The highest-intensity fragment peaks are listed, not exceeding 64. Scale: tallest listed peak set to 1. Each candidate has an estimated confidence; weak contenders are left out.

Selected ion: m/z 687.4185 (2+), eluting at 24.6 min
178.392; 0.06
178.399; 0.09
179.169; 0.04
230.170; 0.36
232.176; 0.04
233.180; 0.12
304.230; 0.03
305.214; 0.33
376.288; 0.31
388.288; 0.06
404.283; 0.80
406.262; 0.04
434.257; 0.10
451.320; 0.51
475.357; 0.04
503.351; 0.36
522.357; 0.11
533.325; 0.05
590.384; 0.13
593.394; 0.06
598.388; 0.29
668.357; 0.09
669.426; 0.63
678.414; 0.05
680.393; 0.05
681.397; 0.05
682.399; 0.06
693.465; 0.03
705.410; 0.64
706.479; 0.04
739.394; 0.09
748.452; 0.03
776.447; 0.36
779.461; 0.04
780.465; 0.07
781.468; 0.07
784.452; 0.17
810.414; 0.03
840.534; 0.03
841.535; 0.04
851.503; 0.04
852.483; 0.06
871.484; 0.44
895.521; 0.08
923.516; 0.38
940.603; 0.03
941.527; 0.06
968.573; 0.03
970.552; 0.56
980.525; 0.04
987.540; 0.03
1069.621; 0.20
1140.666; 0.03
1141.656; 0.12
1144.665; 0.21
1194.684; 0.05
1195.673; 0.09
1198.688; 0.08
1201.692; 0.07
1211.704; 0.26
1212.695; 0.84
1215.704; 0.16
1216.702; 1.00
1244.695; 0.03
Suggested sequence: (+304.21)-VVSDAFK(+304.21)
Probability: 0.99
Mods: a TMTpro tag on the N-terminus and a TMTpro tag on K7; Molecular formula: C51[13C]14H106N10[15N]4O17; Intensity explained: 54%; Bonds covered: 6 of 6; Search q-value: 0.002; Species: Saccharomyces cerevisiae
Fragment ions: 305.214 [tag ion], 376.288 [a1+], 404.283 [b1+], 451.320 [y1+], 475.357 [a2+], 503.351 [b2+], 590.384 [b3+], 598.388 [y2+], 669.426 [y3+], 678.414 [precursor-H2O++], 705.410 [b4+], 748.452 [a5+], 776.447 [b5+], 784.452 [y4+], 871.484 [y5+], 895.521 [a6+], 923.516 [b6+], 970.552 [y6+]

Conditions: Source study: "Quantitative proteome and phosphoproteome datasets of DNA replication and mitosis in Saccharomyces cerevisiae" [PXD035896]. The sample comes from Saccharomyces cerevisiae. The study profiles proteome and phosphoproteome changes during S-phase progression and mitotic arrest in budding yeast. Triplicate cultures were synchronized in G1 with alpha factor and released into fresh medium (harvested at 30 and 40 min, early and late S-phase) or into nocodazole (harvested at 90 min, mitotic arrest). Samples were multiplexed with TMT isobaric tags. Experimental condition: strain: W303; material: cells; genotype: wild type; medium: YEPD (yeast extract, peptone, glucose); method: TMT isobaric labelling. Digestion of the proteins employed trypsin. Method used for fragmentation: HCD.